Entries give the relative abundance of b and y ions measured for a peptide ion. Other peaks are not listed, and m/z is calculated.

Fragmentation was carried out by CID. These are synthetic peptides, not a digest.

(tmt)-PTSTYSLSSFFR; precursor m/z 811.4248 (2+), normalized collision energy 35
[
322.187:40 = y2
327.223:20 = b1
378.706:10 = y6++
428.271:110 = b2
469.256:60 = y3
503.753:10 = y8++
515.303:190 = b3
554.277:50 = y9++
556.288:90 = y4
597.793:20 = y10++
616.350:170 = b4
643.320:170 = y5
648.317:50 = y11++
756.404:130 = y6
779.414:1000 = b5
843.436:230 = y7
866.446:300 = b6
979.530:270 = b7
1006.499:320 = y8
1066.562:260 = b8
1107.547:310 = y9
1153.594:130 = b9
1194.579:290 = y10
1295.627:150 = y11
1300.662:120 = b10
1447.731:260 = b11
]

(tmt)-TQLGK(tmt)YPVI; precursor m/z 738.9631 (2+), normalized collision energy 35
[
231.170:20 = y2
328.223:30 = y3
331.218:50 = b1
459.276:120 = b2
491.286:50 = y4
493.824:340 = b5++
572.361:140 = b3
573.858:60 = y8++
575.355:590 = b6++
623.882:150 = b7++
629.382:60 = b4
673.416:1000 = b8++
848.544:30 = y5
905.566:190 = y6
986.640:90 = b5
1018.650:110 = y7
1146.708:60 = y8
1149.703:110 = b6
1246.756:50 = b7
]

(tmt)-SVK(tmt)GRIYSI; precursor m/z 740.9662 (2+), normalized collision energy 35
[
317.202:70 = b1
382.197:30 = y3
416.271:60 = b2
493.829:510 = b5++
495.281:30 = y4
533.335:60 = y7++
550.371:170 = b6++
582.869:70 = y8++
631.903:540 = b7++
651.382:50 = y5
675.419:1000 = b8++
708.404:250 = y6
773.529:120 = b3
830.550:30 = b4
1065.662:110 = y7
1099.735:10 = b6
1164.730:80 = y8
]

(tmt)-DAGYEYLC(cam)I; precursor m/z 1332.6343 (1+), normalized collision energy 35
[
416.234:40 = b2
473.256:90 = b3
636.319:230 = b4
697.323:10 = y5
765.362:730 = b5
928.425:1000 = b6
988.444:10 = y8
1041.509:840 = b7
1201.540:430 = b8
]

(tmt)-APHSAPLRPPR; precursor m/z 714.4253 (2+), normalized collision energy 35
[
272.172:20 = y2
301.207:490 = b1
369.224:320 = y3
395.724:20 = b6++
515.799:60 = y9++
525.326:50 = y4
530.317:290 = b8++
535.319:110 = b3
564.325:1000 = y10++
578.843:90 = b9++
622.351:190 = b4
627.369:100 = b10++
638.410:20 = y5
693.388:870 = b5
735.462:230 = y6
790.441:30 = b6
806.500:100 = y7
893.532:110 = y8
903.525:60 = b7
1030.590:20 = y9
1059.626:540 = b8
1127.643:370 = y10
1253.732:50 = b10
]

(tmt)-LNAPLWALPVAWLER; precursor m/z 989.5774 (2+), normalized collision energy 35
[
343.254:210 = b1
417.246:20 = y3
457.297:390 = b2
492.287:10 = y8++
527.806:50 = y9++
528.334:420 = b3
603.325:80 = y4
620.846:40 = y10++
625.387:40 = b4
674.362:100 = y5
677.388:370 = y11++
725.914:40 = y12++
738.471:180 = b5
761.432:70 = y13++
773.430:70 = y6
818.454:110 = y14++
870.483:490 = y7
924.550:440 = b6
983.567:40 = y8
995.588:140 = b7
1054.604:220 = y9
1108.672:350 = b8
1205.724:20 = b9
1240.684:220 = y10
1304.793:90 = b10
1353.768:50 = y11
1375.830:80 = b11
1450.821:1000 = y12
1521.858:160 = y13
1561.909:40 = b12
1635.901:180 = y14
1674.993:10 = b13
1804.036:80 = b14
]

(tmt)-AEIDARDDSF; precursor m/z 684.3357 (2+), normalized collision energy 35
[
301.207:30 = b1
430.250:70 = b2
443.253:50 = b6++
500.767:160 = b7++
543.334:30 = b3
558.280:580 = b8++
601.796:220 = b9++
639.273:20 = y5
658.361:1000 = b4
710.310:740 = y6
729.398:30 = b5
825.337:30 = y7
938.421:30 = y8
1067.464:20 = y9
]

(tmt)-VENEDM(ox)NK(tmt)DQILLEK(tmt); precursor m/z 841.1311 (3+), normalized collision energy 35
[
376.276:400 = y1
458.281:200 = b2
505.318:400 = y2
618.402:600 = y3
701.367:200 = b4
731.486:800 = y4
775.382:1000 = b9++
844.570:200 = y5
853.500:1000 = y10++
895.953:600 = b11++
952.495:600 = b12++
972.629:1000 = y6
1009.037:400 = b13++
1032.556:400 = y13++
1073.559:600 = b14++
1087.656:200 = y7
]

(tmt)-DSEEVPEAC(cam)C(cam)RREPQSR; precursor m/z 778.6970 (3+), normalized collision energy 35
[
345.197:333 = b1
487.262:667 = y4
561.272:333 = b3
616.305:500 = y5
660.306:834 = y10++
690.314:1000 = b4
724.828:500 = y11++
789.383:667 = b5
822.888:500 = y13++
859.893:333 = b12++
924.414:834 = b13++
972.941:167 = b14++
995.447:333 = y16++
1015.478:1000 = b7
1080.486:500 = b16++
1086.515:167 = b8
1088.538:167 = y8
]

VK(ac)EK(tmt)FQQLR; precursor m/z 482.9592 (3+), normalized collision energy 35
[
175.119:30 = y1
270.181:120 = b2
288.203:30 = y2
378.744:190 = b4++
399.224:60 = b3
416.262:90 = y3
452.279:60 = b5++
516.308:60 = b6++
524.827:140 = y6++
544.320:80 = y4
580.337:100 = b7++
589.348:1000 = y7++
636.879:40 = b8++
674.401:170 = y8++
691.389:100 = y5
]

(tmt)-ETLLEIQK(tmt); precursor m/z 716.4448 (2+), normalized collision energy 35
[
359.213:280 = b1
376.276:330 = y1
460.260:330 = b2
486.818:130 = y6++
504.334:410 = y2
573.345:510 = b3
617.418:740 = y3
686.429:550 = b4
746.461:580 = y4
815.471:1000 = b5
859.545:620 = y5
928.555:440 = b6
972.629:280 = y6
1056.614:290 = b7
1073.677:500 = y7
]

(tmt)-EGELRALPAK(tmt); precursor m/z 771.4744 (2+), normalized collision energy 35
[
359.213:80 = b1
376.276:230 = y1
407.735:30 = b5++
416.234:50 = b2
442.798:30 = y6++
447.313:30 = y2
499.340:880 = y7++
544.366:730 = y3
545.277:470 = b3
548.322:20 = b8++
583.840:60 = b9++
592.372:1000 = y9++
657.450:160 = y4
658.361:100 = b4
728.487:300 = y5
814.462:170 = b5
884.588:50 = y6
885.499:70 = b6
997.672:300 = y7
998.583:470 = b7
1126.715:10 = y8
1166.673:130 = b9
1183.736:140 = y9
]

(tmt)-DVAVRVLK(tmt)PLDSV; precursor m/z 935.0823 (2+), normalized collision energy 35
[
345.197:36 = b1
444.266:36 = b2
515.303:48 = b3
530.282:60 = y5
614.371:36 = b4
670.445:566 = b8++
713.453:96 = y11++
718.971:36 = b9++
762.987:1000 = y12++
770.472:60 = b5
775.513:193 = b10++
833.027:687 = b11++
869.541:36 = b6
876.543:96 = b12++
887.540:84 = y6
982.625:96 = b7
1000.624:48 = y7
1099.692:48 = y8
1255.794:24 = y9
1339.883:133 = b8
1354.862:12 = y10
1425.899:24 = y11
1524.968:36 = y12
]

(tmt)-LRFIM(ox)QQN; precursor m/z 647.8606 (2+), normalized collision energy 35
[
261.119:40 = y2
343.254:80 = b1
380.258:40 = b4++
389.178:50 = y3
453.775:80 = b5++
499.355:140 = b2
517.805:220 = b6++
536.213:280 = y4
581.834:1000 = b7++
759.508:240 = b4
796.366:30 = y6
906.543:120 = b5
952.467:80 = y7
1034.602:90 = b6
1162.660:10 = b7
]